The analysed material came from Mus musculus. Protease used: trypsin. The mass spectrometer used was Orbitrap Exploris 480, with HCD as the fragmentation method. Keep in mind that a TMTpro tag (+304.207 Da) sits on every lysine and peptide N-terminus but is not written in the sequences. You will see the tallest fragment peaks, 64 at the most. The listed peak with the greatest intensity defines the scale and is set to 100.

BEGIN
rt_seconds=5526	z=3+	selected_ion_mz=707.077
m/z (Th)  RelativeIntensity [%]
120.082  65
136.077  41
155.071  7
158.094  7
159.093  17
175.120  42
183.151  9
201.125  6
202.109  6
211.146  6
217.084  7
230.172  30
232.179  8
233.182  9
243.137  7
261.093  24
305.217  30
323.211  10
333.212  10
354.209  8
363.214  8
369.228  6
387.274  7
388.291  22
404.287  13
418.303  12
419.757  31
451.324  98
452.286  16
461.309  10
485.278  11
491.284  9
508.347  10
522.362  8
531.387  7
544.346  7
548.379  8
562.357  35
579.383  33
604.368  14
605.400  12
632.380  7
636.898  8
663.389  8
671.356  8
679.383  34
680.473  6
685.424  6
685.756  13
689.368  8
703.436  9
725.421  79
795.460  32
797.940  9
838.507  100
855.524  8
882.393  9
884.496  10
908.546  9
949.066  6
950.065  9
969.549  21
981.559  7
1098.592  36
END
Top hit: VGTYLMELLSEQK (very high)
Mods: only the fixed ones
Elemental formula: C83[13C]14H161N17[15N]4O28S
Share of listed intensity explained: 50%
Species: Mus musculus
Neutral mass: 2118.209 Da
Order not shown by the fragments: S10-E11
Annotation:
451.324: y1
579.383: y2
795.460: y4
908.546: y5
404.287: b1
461.309: b2
562.357: b3
725.421: b4
838.507: b5
969.549: b6
1098.592: b7
544.346: b3-18
201.125: int(LS)
217.084: int(SE)
243.137: int(EL)
261.093: int(ME)
136.077: immonium Y
305.217: cleaved tag